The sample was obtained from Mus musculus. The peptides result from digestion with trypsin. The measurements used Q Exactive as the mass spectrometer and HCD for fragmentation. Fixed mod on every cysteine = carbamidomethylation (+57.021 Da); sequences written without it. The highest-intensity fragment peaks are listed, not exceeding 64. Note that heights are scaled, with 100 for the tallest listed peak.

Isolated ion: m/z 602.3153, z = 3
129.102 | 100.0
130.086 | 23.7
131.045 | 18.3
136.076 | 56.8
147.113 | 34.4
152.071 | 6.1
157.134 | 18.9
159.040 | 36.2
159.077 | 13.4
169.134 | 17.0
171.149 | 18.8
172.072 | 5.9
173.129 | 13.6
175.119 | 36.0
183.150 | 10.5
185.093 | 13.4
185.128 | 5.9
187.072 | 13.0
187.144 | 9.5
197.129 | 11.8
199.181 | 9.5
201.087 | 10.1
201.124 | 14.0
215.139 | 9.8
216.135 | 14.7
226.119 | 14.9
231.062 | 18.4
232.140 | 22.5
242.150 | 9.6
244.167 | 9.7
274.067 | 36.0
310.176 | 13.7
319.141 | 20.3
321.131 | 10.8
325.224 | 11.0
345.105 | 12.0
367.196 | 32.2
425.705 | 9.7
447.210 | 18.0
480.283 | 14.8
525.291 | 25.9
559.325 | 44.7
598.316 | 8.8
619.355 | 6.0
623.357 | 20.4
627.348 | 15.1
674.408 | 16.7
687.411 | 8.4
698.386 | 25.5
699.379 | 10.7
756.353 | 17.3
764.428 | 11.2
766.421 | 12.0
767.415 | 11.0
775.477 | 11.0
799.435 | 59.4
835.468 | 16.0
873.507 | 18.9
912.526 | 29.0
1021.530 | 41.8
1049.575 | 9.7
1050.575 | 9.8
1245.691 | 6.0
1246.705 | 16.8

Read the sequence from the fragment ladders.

The precursor is at m/z 602.3153, its charge is 3+, and its neutral mass is 1803.924 Da.

Reading from the C-terminal end, the y series starts at water plus a proton (19.018):
y1 147.113: +128.095 = K
y2 310.176: +163.063 = Y
y3 367.196: +57.020 = G
y4 480.283: +113.087 = L/I
y5 627.348: +147.065 = F
y6 698.386: +71.038 = A
y7 799.435: +101.049 = T
y8 912.526: +113.091 = L/I
y9 1049.575: +137.049 = H
y11 1245.691: +196.116 = a gap consistent with P + V
Subtract the last y ion from the whole peptide (MH+): 559.24 = residues not identified by this step

b ladder (N-terminus first), start = proton (1.007):
b1 159.040: +158.033 = D with the terminal +43.01
b2 274.067: +115.027 = D
b3 345.105: +71.038 = A
b? 756.353: +411.248 = residues not identified by this step

From b 345.105, y 1245.691 and the neutral mass: 215.14 = a gap consistent with K + S

These steps get as far as (carb)-DDA<gap 215.14><gap 196.116>HLTAFLGYK, leaving the gaps open. Any L could be I.

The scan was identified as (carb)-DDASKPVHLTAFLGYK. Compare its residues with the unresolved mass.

215.14 = SK (calculated 215.127)
196.116 = PV (calculated 196.121)
Peptide mass: 1803.916 Da (calculated).

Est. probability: 90%
Matched peaks: [(129.102, "y1-H2O+"), (799.435, "y7+"), (136.076, "Imm-Y"), (159.040, "b1+"), (274.067, "b2+"), (147.113, "y1+"), (367.196, "y3+"), (912.526, "y8+"), (525.291, "y9++"), (698.386, "y6+"), (130.086, "y1-NH3+"), (623.357, "y11++"), (131.045, "a1+"), (447.210, "b8++"), (756.353, "b7+"), (169.134, "internal PV-CO"), (627.348, "y5+"), (480.283, "y4+"), (216.135, "internal SK"), (310.176, "y2+"), (159.077, "internal AS"), (187.072, "internal DA"), (345.105, "b3+"), (197.129, "internal PV"), (325.224, "internal KPV"), (1050.575, "y9+ iso1"), (215.139, "internal LT"), (1049.575, "y9+"), (187.144, "internal LT-CO"), (687.411, "y12++"), (619.355, "internal PVHLTA"), (1245.691, "y11+")]